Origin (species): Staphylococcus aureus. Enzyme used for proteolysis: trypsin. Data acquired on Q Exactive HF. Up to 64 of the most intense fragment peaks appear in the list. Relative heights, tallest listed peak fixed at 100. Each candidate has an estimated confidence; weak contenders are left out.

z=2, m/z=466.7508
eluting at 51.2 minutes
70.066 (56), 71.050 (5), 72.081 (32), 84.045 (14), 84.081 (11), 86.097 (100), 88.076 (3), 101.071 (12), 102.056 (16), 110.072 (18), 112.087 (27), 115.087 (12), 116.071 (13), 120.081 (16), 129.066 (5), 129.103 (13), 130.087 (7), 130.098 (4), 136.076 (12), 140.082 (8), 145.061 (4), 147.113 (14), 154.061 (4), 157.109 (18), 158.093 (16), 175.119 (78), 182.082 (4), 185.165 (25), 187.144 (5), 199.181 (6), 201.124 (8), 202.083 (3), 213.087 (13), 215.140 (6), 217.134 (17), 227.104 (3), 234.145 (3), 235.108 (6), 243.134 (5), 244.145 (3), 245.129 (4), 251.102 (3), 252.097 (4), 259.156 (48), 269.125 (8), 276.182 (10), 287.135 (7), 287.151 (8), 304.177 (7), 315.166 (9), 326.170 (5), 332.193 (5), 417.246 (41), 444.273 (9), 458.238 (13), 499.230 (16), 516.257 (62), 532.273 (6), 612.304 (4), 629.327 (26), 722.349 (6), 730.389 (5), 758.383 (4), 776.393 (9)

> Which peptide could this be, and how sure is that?
RFPDIER (confidence 0.99)

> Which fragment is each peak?
y1 175.119, y3 417.246, y4 532.273, y5 629.327, y5++ 315.166, y6 776.393, b2 304.177, b4 516.257, b6 758.383, y1-H2O 157.109, y1-NH3 158.093, y2-NH3 287.135, b2-NH3 287.151, b4-NH3 499.230, a2 276.182, a6 730.389, parent-NH3++ 458.238, int(PD) 213.087, int(IE-CO) 215.140, int(FP-CO) 217.134, int(IE) 243.134, int(FP) 245.129, int(PDI) 326.170, immonium P 70.066, immonium E-H2O 84.045, immonium L/I 86.097, immonium E 102.056, immonium R-NH3 112.087, immonium F 120.081

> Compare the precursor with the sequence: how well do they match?
The calculated m/z is 466.7511, so the error is -0.6 ppm.

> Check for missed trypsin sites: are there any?
No cut occurred after R1, so the count is 1.